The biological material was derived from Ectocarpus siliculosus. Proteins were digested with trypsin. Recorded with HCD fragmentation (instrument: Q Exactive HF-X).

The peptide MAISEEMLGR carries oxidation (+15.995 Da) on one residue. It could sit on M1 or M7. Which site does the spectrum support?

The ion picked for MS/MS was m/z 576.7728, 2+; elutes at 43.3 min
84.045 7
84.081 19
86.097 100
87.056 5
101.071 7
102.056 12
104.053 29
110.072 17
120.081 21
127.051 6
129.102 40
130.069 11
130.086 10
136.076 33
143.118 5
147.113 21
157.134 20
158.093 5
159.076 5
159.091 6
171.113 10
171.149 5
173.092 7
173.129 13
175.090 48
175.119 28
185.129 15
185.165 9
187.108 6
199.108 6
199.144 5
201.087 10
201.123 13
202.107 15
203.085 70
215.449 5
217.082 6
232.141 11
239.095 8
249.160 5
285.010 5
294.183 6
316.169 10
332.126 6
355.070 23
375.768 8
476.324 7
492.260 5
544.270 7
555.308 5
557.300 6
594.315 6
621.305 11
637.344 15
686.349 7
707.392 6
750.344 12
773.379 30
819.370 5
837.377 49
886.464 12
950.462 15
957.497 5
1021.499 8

Ion evidence (b2 at 203.085, y7 at 837.377 and y8 at 950.462) fits M7, not M1. The peptide is MAISEEM[+15.9949]LGR; the site is M7.

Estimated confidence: near certain, 99%
Peaks accounted for: Imm-E-H2O = 84.045, Imm-L/I = 86.097, Imm-E = 102.056, Imm-M = 104.053, internal-LG-CO = 143.118, internal-AI-CO = 157.134, y1-NH3 = 158.093, internal-LG = 171.113, internal-IS-CO = 173.129, a2 = 175.090, y1 = 175.119, internal-AI = 185.129, internal-IS = 201.123, b2 = 203.085, internal-SE = 217.082, y2 = 232.141, b3 = 316.169, y4 = 492.260, y5 = 621.305, y6-CH4SO = 686.349, y6 = 750.344, y7-CH4SO = 773.379, y7-H2O = 819.370, y7 = 837.377, y8-CH4SO = 886.464, y8 = 950.462, y9-CH4SO = 957.497, y9 = 1021.499